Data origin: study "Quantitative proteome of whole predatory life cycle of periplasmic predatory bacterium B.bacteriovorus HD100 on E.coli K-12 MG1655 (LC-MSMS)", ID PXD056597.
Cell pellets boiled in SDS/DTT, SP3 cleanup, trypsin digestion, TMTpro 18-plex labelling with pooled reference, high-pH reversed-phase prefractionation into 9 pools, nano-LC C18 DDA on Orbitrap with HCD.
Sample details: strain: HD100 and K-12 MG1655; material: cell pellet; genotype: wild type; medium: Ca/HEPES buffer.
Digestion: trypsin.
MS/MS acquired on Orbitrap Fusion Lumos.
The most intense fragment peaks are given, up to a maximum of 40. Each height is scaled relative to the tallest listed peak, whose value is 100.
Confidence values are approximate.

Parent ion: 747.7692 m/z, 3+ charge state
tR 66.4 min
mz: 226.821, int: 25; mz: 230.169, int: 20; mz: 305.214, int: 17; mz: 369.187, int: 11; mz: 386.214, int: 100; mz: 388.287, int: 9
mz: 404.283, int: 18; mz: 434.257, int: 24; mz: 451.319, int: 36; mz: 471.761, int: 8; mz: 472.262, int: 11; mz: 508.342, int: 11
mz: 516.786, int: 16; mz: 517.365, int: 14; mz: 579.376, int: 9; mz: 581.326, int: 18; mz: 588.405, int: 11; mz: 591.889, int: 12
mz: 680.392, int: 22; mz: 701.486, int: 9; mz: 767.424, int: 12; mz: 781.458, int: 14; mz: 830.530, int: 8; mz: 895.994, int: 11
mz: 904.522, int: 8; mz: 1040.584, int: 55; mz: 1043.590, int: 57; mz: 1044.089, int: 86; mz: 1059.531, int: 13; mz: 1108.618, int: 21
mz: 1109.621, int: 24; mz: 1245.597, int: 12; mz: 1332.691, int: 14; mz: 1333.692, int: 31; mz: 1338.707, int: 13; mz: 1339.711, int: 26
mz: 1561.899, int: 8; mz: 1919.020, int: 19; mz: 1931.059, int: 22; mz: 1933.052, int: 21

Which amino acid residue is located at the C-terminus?
K, lysine.

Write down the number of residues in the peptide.
Residues: 11.

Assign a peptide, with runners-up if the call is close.
#1 (tmtpro)-EFVSYEGELK(tmtpro)K(tmtpro): almost certain, 99%

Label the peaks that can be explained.
451.319 = y1, 434.257 = b1, 680.392 = b3, 581.326 = b2, 305.214 = tag ion, 781.458 = y8++, 1059.531 = b6, 1245.597 = b8, 591.889 = y5++, 767.424 = b4, 895.994 = b10++, 1561.899 = y8, 904.522 = y10++
Likely also present: (tmtpro)-VIAIEYDPNR/2 at m/z 747.42, with 386.214 = y3, 517.365 = b2, 588.405 = b3, 701.486 = b4, 830.530 = b5, 1108.618 = b7